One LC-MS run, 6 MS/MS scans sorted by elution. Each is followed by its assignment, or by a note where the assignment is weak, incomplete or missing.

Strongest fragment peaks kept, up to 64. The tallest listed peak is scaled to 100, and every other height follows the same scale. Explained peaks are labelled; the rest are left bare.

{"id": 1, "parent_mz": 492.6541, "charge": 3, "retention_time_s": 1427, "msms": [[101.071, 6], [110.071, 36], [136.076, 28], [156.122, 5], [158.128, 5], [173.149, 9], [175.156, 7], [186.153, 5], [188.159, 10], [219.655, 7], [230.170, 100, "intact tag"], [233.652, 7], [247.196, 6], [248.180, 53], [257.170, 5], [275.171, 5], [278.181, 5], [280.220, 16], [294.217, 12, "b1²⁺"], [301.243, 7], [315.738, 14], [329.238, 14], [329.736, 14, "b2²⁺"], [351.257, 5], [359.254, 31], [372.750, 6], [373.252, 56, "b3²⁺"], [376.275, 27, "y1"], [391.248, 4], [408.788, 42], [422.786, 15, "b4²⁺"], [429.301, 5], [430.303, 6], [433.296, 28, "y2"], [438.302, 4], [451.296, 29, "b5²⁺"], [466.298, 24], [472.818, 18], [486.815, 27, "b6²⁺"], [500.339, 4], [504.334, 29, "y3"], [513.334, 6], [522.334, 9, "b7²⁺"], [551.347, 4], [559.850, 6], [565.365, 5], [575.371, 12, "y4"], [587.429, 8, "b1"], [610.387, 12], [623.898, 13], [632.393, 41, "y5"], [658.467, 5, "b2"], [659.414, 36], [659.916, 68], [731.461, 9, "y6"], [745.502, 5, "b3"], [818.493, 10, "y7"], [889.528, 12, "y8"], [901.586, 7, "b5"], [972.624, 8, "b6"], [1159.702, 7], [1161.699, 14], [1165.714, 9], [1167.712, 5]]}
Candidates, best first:
1. (+229.16)-K(+229.16)ASVGAAGK(+229.16) - high
Calculated monoisotopic mass: 1474.9440 Da
Precursor neutral mass: 1474.940 Da

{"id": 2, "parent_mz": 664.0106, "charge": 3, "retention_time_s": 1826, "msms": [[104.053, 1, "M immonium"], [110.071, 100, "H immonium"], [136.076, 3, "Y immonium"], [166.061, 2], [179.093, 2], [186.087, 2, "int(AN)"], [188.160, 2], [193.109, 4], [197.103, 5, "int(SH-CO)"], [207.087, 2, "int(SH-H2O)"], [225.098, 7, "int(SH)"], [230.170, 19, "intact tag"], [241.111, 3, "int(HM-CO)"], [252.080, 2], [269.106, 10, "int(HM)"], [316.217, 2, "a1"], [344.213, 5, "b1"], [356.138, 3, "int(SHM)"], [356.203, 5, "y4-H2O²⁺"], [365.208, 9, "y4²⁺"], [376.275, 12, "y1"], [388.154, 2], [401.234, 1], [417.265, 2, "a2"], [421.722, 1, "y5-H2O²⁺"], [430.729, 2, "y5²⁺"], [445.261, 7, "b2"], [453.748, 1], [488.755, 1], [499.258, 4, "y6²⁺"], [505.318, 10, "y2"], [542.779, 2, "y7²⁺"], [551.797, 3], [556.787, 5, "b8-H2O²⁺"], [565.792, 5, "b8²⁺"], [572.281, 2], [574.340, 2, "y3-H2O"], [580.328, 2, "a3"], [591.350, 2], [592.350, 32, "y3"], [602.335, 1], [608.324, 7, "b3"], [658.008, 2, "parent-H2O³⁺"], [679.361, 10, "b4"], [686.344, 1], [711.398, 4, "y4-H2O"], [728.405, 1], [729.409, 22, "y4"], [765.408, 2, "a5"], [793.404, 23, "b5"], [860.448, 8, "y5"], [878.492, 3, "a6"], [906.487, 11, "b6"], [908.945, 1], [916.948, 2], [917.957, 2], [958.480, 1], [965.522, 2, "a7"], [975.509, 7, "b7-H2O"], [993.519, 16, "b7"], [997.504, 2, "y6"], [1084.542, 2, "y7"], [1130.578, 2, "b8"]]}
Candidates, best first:
1. (+229.16)-NTYANLSHMHSEK(+229.16) - high
Calculated monoisotopic mass: 1989.0144 Da
Precursor neutral mass: 1989.010 Da

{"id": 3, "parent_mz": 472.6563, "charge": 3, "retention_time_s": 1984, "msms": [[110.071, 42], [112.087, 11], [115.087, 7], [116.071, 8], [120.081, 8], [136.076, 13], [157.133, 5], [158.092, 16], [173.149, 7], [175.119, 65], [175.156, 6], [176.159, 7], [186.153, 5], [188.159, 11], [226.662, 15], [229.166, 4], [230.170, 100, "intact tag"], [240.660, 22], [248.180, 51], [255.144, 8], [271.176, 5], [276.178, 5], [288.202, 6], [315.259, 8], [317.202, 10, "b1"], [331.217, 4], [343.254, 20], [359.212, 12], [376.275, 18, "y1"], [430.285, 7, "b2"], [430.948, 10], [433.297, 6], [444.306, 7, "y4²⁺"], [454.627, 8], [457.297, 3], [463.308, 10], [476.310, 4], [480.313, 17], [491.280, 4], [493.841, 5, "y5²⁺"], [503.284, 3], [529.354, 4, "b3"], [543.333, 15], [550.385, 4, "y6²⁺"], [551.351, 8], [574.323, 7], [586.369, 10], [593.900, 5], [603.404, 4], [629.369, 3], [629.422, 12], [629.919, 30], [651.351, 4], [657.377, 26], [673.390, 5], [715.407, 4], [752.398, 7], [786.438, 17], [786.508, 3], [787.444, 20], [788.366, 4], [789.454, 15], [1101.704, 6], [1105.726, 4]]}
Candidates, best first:
1. (+229.16)-SLVGK(+229.16)PK(+229.16) - low
2. (+229.16)-SIVGK(+229.16)PK(+229.16) - low
These differ only by I and L, which have the same mass.
Precursor neutral mass: 1414.947 Da

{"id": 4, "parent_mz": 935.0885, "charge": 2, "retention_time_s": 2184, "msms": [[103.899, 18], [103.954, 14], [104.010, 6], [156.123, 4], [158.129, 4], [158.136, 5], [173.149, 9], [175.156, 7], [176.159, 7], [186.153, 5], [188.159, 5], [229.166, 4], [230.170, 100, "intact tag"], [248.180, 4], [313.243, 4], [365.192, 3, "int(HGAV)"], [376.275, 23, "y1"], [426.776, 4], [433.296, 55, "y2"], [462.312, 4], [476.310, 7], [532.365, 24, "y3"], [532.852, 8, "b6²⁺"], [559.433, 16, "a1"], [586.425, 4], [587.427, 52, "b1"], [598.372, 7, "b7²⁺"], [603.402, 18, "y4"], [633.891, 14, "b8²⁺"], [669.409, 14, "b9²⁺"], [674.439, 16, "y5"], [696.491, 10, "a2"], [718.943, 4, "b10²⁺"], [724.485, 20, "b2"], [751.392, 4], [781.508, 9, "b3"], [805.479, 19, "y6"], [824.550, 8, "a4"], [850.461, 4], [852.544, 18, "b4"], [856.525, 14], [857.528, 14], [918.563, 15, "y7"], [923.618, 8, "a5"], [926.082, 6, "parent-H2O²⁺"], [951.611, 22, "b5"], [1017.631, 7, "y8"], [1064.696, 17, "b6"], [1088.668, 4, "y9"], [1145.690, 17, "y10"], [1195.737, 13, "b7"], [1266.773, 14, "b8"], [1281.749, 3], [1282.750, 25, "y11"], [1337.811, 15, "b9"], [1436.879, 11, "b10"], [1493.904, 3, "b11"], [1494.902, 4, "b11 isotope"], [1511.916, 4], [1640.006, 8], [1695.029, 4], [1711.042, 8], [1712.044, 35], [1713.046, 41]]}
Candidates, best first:
1. (+229.16)-K(+229.16)HGAVIMAAVGK(+229.16) - high
Calculated monoisotopic mass: 1868.1638 Da
Precursor neutral mass: 1868.162 Da

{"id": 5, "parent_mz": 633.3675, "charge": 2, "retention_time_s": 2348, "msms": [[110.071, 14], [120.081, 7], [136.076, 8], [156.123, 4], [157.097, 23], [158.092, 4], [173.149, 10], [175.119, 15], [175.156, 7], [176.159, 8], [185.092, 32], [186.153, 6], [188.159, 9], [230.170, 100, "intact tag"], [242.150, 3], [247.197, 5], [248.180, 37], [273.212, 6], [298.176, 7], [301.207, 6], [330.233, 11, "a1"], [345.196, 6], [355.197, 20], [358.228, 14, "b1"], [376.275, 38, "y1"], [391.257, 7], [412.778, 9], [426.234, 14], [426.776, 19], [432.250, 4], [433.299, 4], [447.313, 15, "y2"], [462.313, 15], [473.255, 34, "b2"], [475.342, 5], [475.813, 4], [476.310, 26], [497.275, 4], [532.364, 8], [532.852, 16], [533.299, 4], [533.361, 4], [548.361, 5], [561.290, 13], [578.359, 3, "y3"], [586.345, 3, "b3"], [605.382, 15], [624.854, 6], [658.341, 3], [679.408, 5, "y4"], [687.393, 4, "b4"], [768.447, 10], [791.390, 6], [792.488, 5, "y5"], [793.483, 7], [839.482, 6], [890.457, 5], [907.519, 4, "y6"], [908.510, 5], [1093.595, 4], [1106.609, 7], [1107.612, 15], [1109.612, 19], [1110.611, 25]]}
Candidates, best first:
1. (+229.16)-QDITMAK(+229.16) via the M+1 peak - fairly high
Calculated monoisotopic mass: 1263.7263 Da
Precursor neutral mass: 1264.720 Da (M+1 peak)

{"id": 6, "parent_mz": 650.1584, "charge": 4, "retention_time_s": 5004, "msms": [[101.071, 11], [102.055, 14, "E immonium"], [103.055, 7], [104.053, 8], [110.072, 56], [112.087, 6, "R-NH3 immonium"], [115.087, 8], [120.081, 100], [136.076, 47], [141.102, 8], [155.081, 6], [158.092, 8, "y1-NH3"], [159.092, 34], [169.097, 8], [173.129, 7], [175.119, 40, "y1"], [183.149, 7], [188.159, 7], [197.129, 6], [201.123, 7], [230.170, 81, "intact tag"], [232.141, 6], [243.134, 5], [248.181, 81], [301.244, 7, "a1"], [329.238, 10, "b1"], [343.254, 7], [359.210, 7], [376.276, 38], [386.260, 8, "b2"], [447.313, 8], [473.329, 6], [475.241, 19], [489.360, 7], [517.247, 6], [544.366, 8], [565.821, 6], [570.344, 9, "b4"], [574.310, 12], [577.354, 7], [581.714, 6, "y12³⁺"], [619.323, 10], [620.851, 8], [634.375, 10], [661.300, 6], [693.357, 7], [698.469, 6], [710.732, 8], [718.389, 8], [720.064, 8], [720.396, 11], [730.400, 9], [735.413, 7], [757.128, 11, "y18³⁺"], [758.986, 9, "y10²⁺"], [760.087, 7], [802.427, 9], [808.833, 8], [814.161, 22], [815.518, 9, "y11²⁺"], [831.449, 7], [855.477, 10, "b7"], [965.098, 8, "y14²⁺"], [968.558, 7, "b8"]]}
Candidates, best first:
1. (+229.16)-VGPSVGELIVK(+229.16)AVAASK(+229.16)ER - fairly high
Calculated monoisotopic mass: 2596.5885 Da
Precursor neutral mass: 2596.604 Da

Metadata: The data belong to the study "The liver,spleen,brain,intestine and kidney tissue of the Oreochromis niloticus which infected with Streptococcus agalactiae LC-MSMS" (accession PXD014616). Biological source: Oreochromis niloticus niloticus. The sample: fraction: 10. The protein sample was treated with trypsin for digestion. Mass spectrometer: Q Exactive. Fragmentation method: HCD.